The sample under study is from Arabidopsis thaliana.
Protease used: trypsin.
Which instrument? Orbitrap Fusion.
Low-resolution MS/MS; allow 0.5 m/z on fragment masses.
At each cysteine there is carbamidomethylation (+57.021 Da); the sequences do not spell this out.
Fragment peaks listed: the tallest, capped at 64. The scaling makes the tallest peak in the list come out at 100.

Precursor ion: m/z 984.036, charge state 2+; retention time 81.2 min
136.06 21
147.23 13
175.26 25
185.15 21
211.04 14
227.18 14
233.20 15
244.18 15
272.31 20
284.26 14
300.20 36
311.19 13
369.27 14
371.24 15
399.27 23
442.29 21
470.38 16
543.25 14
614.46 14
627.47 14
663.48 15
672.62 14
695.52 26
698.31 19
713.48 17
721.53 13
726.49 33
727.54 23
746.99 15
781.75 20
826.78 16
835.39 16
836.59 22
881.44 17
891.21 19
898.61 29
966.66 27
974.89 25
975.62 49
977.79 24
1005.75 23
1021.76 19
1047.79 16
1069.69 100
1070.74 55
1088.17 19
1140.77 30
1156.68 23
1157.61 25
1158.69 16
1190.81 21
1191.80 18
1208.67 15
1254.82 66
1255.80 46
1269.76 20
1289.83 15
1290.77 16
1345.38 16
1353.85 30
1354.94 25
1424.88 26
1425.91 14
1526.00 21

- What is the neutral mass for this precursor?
  With 1.00728 as the proton mass, (m/z − 1.00728) × 2 = 1966.057 Da.

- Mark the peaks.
  y1 (175.26), a3 (272.31), b3 (300.20), y3-H2O (369.27), b4 (371.24), b5 (442.29), b6 (543.25), b7 (614.46), b8-H2O (695.52), b8 (713.48), y6 (726.49), b10-NH3 (881.44), y17++ (891.21), b10 (898.61), y9 (1069.69), y9 isotope (1070.74), y10 (1140.77), y11 (1254.82), y11 isotope (1255.80), y12 (1353.85), y12 isotope (1354.94), y13 (1424.88), y13 isotope (1425.91), y14 (1526.00)

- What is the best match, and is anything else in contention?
  GELAATAVNAPM[Oxidation]VPLEVLR, firm

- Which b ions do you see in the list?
  b3, b4, b5, b6, b7, b8 and b10.

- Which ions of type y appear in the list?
  y1, y6, y9, y10, y11, y12, y13, y14 and y17.

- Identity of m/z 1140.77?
  mz=1140.77; ion=y10; description=the last 10 residues (APMVPLEVLR), charge 1+